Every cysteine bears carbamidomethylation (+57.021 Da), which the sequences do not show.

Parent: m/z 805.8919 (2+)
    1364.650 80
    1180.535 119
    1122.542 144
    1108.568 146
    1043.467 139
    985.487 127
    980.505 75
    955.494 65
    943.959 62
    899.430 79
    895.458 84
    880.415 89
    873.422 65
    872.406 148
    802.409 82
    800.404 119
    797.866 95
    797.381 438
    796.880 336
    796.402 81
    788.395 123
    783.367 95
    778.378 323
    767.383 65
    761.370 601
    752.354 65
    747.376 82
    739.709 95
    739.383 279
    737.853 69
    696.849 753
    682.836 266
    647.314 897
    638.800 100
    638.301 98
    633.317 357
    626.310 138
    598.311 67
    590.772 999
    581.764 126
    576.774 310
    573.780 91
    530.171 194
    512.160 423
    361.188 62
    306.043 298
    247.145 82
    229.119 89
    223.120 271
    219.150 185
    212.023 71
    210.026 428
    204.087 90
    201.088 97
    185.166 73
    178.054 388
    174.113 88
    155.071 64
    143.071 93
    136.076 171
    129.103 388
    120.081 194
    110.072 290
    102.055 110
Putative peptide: FVNQHLCGSHLVEA
Match probability: 99%
Modified residues: only the fixed ones; Molecular formula: C70H107N21O21S; Backbone bonds with an ion: 11 of 13; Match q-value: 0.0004; Precursor neutral mass: 1609.769 Da; Order not shown by the fragments: F1-V2, G8-S9
Peak identities:
102.055 → immonium E
110.072 → immonium H
120.081 → immonium F
201.088 → y2-H2O
219.150 → a2
229.119 → VE internal
247.145 → b2
361.188 → b3
581.764 → b10-H2O++
590.772 → b10++
598.311 → a5
626.310 → b5
638.301 → b11-H2O++
638.800 → b11-NH3++
647.314 → b11++
682.836 → y12++
696.849 → b12++
739.383 → b6
752.354 → b13-H2O++
761.370 → b13++
796.880 → parent-H2O++
797.381 → parent-NH3++
872.406 → y8
899.430 → b7
985.487 → y9
1043.467 → b9
1122.542 → y10
1180.535 → b10
1364.650 → y12

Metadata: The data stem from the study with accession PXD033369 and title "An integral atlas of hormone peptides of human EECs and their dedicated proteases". The biological material was derived from Homo sapiens. Lysates: urea lysis, methanol/chloroform peptide extraction; supernatants acidified. Reduction/alkylation, Oasis HLB SPE. Nano-LC C18 (Poroshell 50 cm), 95 min gradient, Orbitrap Exploris 480 DDA, stepped HCD. Sample details: genotype: wild type. These peptides were analyzed without prior protease digestion. Note that the instrument was Orbitrap Exploris 480.